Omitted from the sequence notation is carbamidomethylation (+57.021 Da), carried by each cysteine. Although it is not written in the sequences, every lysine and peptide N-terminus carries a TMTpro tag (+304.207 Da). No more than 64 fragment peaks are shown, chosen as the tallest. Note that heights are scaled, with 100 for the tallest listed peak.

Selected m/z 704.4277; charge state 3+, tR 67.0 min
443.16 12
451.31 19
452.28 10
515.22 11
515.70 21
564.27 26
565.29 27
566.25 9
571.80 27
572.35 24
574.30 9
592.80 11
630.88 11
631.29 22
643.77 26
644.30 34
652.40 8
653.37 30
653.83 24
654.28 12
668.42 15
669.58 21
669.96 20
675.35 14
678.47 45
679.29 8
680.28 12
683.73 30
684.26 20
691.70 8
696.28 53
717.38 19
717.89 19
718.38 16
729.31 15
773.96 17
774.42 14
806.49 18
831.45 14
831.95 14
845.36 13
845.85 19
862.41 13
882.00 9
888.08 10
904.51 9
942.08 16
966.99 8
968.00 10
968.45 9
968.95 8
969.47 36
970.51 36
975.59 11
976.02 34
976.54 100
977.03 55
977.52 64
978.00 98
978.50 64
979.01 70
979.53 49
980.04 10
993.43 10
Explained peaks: 451.31 = y1; 565.29 = y2; 566.25 = y2 isotope; 571.80 = b4++; 653.37 = b5++; 678.47 = y3; 679.29 = y3 isotope; 717.38 = b6++; 773.96 = b7++; 806.49 = y4; 969.47 = y5
Peptide matches: {"YKEIYQLNK": "highly likely, 90%"}
Modified residues: only the fixed ones | Elemental formula: C80[13C]21H162N16[15N]6O25 | Taxon: Streptomyces formicae | Neutral mass: 2110.261 Da | Order taken from the database: Y1-I4

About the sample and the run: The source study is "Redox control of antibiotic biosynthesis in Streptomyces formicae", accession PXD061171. The analysed material came from Streptomyces formicae. Experimental condition: material: whole-cell biomass; medium: SFM agar; time: 5 days growth. Protein digestion was performed with trypsin. Fragmentation was carried out by CID, with Orbitrap Eclipse as the instrument. Fragment masses are of low resolution, good to about 0.5 m/z.